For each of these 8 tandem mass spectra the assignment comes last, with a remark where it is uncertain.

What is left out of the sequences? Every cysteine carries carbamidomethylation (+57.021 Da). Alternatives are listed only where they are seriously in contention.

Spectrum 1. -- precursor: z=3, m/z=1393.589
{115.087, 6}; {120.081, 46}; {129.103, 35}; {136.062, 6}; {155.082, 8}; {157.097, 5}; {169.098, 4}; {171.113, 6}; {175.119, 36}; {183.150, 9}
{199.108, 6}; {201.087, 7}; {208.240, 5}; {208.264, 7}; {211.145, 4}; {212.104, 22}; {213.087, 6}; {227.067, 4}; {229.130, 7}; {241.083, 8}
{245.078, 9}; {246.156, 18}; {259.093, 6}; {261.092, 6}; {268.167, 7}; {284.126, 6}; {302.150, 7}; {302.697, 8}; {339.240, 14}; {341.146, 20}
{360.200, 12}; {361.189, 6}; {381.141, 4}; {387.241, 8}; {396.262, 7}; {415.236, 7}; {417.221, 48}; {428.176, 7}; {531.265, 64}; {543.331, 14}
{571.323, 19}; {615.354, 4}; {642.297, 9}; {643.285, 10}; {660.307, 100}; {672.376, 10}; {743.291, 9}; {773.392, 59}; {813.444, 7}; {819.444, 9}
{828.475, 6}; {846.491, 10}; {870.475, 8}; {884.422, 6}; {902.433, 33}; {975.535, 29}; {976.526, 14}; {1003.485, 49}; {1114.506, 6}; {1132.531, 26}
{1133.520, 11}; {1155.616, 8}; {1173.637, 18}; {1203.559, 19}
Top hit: unidentified

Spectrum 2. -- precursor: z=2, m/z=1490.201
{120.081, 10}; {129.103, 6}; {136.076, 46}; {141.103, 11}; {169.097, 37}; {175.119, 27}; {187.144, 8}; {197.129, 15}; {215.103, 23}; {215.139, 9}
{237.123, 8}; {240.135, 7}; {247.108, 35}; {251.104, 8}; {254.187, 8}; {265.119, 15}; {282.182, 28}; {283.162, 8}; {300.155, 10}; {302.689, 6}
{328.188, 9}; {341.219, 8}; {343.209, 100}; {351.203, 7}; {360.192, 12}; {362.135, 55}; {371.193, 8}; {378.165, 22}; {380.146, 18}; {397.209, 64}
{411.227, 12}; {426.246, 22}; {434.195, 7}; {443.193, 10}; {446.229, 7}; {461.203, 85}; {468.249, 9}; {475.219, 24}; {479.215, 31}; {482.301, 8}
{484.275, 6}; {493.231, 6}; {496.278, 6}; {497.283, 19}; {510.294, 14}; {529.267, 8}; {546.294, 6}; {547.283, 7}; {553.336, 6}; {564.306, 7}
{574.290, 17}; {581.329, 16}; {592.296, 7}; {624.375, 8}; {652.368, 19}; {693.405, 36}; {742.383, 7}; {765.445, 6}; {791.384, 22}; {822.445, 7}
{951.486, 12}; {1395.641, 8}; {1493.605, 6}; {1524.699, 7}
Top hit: VDYTIPAIDLAALEAEEDEEPVAT[Phospho]PAR picked at isotope +1 [confident]
Theoretical neutral mass: 2977.3845 Da; Cleavages seen: 8 of 26
Ions assigned: imm. Y at 136.076, internal PA-CO at 141.103, internal PA at 169.097, y_1 at 175.119, internal TI-CO at 187.144, internal PV at 197.129, b_2 at 215.103, internal TI at 215.139, internal YT-CO at 237.123, internal YT-H2O at 247.108, internal YT at 265.119, internal IPA at 282.182, internal AID at 300.155, y_3 at 343.209, internal DYT-H2O at 362.135, internal DLAA at 371.193, b_3 at 378.165, internal DYT at 380.146, internal PAID at 397.209, y_4-H3PO4 at 426.246, b_4-H2O at 461.203, b_4 at 479.215, internal DYTI at 493.231, y_5-H3PO4 at 497.283, internal PAIDL at 510.294, a_5 at 564.306, b_5-H2O at 574.290, internal PAIDLA at 581.329, b_5 at 592.296, y_7-H3PO4 at 693.405, b_7-H2O at 742.383, y_7 at 791.384, y_8-H3PO4 at 822.445, y_9-H3PO4 at 951.486, y_13-H3PO4 at 1395.641, y_13 at 1493.605, y_14-H3PO4 at 1524.699

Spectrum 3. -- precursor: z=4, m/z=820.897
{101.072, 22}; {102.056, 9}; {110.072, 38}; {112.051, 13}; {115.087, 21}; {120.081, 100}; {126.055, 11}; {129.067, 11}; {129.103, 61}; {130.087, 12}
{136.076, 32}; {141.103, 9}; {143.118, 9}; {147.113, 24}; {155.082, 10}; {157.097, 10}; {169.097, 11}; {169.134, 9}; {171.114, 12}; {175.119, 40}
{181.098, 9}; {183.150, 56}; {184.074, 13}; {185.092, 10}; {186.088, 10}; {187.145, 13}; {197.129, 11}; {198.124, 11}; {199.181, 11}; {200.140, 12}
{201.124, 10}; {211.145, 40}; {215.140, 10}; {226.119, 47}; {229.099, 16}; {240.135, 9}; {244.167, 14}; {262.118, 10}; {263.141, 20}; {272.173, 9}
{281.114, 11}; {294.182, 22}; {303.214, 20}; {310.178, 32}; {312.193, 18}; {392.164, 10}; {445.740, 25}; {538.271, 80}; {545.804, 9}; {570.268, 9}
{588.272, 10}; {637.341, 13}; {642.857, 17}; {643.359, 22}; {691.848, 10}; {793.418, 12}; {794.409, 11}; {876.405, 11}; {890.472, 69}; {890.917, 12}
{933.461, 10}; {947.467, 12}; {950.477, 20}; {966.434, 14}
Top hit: unassigned

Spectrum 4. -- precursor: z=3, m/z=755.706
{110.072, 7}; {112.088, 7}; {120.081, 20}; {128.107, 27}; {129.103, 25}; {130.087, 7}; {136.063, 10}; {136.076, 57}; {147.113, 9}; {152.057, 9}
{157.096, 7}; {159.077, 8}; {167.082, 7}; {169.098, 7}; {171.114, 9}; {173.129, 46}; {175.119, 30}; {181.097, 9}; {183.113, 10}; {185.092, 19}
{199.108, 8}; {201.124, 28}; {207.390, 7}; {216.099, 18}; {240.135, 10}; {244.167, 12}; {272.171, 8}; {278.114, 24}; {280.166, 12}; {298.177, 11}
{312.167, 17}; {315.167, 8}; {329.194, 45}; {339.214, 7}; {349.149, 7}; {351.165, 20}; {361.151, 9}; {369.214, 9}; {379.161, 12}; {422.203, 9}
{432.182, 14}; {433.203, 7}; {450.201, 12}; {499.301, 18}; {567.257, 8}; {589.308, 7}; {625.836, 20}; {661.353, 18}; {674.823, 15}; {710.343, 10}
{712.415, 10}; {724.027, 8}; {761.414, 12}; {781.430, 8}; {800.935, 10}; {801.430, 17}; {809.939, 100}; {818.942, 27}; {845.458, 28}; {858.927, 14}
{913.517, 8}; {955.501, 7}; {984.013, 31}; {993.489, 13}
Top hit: VTGGYAPSIAPSERS[Phospho]NVGLPGR [likely]; or VTGGYAPSIAPS[Phospho]ERSNVGLPGR [unlikely]
These differ only in where the modification sits.
Ions assigned under the best match: imm. R-NH3 at 112.088, internal VG-CO at 129.103, imm. Y at 136.076, internal VG at 157.096, internal TG at 159.077, internal PS-H2O at 167.082, internal AP at 169.098, internal GL at 171.114, a_2 at 173.129, y_1 at 175.119, b_2-H2O at 183.113, internal PS at 185.092, b_2 at 201.124, internal TGG at 216.099, b_3-H2O at 240.135, internal GGY at 278.114, internal PSI-H2O at 280.166, internal PSI at 298.177, y_3-NH3 at 312.167, b_4 at 315.167, y_3 at 329.194, internal GGYA at 349.149, internal APSI at 369.214, internal TGGY at 379.161, y_5 at 499.301, y_12-H3PO4²⁺ at 625.836, y_13-H3PO4²⁺ at 661.353, y_12²⁺ at 674.823, y_13²⁺ at 710.343, y_7 at 712.415, y_15-H3PO4²⁺ at 761.414, y_8-H3PO4 at 781.430, y_16-H3PO4²⁺ at 809.939, y_17-H3PO4²⁺ at 845.458, y_16²⁺ at 858.927, y_19-H3PO4²⁺ at 955.501, y_20-H3PO4²⁺ at 984.013

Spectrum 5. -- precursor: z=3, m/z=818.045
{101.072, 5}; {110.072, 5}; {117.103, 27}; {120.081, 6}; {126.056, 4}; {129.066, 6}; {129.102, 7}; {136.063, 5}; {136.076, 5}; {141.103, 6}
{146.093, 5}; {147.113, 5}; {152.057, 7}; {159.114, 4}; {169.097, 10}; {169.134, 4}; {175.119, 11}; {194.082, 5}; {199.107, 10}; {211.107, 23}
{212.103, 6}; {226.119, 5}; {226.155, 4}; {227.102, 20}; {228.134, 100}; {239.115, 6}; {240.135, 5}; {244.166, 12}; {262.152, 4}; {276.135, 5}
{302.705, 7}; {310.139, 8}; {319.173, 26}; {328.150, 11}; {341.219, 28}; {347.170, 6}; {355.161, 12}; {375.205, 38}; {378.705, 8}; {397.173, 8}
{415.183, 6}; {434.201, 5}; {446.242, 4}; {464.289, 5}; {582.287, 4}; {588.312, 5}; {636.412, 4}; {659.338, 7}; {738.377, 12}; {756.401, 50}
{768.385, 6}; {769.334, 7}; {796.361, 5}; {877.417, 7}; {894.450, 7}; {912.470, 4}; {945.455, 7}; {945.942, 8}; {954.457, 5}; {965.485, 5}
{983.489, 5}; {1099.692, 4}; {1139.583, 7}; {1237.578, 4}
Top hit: no peptide assigned

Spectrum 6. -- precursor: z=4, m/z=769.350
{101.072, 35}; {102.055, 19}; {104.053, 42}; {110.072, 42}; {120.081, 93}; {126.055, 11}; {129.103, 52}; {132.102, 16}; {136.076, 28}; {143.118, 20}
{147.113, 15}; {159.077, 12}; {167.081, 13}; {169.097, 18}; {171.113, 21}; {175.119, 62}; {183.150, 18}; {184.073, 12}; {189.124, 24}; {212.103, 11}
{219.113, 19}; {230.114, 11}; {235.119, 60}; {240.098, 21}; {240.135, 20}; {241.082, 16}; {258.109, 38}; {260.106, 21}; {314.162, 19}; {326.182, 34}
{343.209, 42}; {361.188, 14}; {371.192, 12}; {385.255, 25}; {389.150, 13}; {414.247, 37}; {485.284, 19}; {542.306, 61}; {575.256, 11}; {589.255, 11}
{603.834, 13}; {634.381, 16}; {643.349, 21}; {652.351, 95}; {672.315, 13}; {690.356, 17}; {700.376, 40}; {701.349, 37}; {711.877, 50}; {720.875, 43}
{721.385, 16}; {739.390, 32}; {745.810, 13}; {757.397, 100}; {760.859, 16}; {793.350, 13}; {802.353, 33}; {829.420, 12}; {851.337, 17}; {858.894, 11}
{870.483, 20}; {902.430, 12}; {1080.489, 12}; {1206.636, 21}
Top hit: unknown

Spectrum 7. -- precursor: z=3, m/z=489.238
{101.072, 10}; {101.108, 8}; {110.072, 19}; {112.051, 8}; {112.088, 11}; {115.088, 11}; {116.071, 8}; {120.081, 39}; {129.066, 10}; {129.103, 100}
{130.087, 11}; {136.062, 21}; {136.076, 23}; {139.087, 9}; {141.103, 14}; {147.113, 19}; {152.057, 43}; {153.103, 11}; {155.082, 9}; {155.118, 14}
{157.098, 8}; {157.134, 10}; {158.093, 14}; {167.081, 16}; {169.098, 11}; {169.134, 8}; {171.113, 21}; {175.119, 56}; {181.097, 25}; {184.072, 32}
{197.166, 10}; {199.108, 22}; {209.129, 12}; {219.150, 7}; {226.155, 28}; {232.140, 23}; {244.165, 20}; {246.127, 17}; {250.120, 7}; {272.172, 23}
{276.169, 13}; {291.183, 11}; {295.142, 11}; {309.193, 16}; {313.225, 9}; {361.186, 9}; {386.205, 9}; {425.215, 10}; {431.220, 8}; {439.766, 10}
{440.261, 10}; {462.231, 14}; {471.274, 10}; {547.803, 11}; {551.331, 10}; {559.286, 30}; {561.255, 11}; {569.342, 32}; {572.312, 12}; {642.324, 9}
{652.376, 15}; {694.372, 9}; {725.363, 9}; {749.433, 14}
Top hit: KIAPTNTT[Phospho]PTEGR [probable]; or KIAPTNT[Phospho]TPTEGR [unlikely]; or KIAPT[Phospho]NTTPTEGR [unlikely]
These differ only in where the modification sits.
Theoretical neutral mass: 1464.6974 Da; Cleavages seen: 6 of 12
Ions assigned under the best match: a_1 at 101.108, imm. R-NH3 at 112.088, y_1-NH3 at 158.093, y_1 at 175.119, y_3²⁺ at 181.097, y_2 at 232.140, b_3 at 313.225, y_3 at 361.186, y_4 at 462.231, y_5 at 559.286, y_6-H3PO4 at 642.324

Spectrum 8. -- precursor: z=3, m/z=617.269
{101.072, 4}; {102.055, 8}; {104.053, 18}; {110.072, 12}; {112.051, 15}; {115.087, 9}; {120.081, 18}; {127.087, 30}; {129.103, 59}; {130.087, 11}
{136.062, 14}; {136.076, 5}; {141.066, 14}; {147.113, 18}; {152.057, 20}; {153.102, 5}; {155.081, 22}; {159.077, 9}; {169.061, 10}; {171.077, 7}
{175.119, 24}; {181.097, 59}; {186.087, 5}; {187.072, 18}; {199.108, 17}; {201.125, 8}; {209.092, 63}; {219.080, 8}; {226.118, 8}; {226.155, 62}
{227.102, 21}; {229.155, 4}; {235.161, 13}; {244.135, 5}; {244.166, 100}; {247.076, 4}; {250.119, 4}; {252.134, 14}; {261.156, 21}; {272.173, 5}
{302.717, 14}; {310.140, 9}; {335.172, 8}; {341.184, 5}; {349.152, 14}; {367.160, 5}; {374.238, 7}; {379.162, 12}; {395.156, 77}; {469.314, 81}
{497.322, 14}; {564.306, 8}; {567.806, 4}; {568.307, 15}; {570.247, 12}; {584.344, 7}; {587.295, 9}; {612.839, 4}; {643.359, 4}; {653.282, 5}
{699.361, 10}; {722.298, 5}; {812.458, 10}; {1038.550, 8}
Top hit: EPADMST[Phospho]PELDDPKPK [likely]; or EPADMS[Phospho]TPELDDPKPK [unlikely]
These differ only in where the modification sits.
Ions assigned under the best match: a_1 at 102.055, imm. M at 104.053, y_1-H2O at 129.103, y_1-NH3 at 130.087, y_1 at 147.113, internal AD-CO at 159.077, internal AD at 187.072, a_2 at 199.108, b_2-H2O at 209.092, internal MS at 219.080, y_2-H2O at 226.155, b_2 at 227.102, y_4²⁺ at 235.161, y_2 at 244.166, internal DM at 247.076, y_6-H2O²⁺ at 341.184, b_4-H2O at 395.156, y_4 at 469.314, internal PELDD at 570.247, y_5 at 584.344, y_6 at 699.361, y_7 at 812.458, y_9 at 1038.550

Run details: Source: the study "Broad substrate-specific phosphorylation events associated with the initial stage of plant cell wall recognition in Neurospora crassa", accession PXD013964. The biological material was derived from Neurospora crassa. The mass spectrometer used for acquisition was Q Exactive.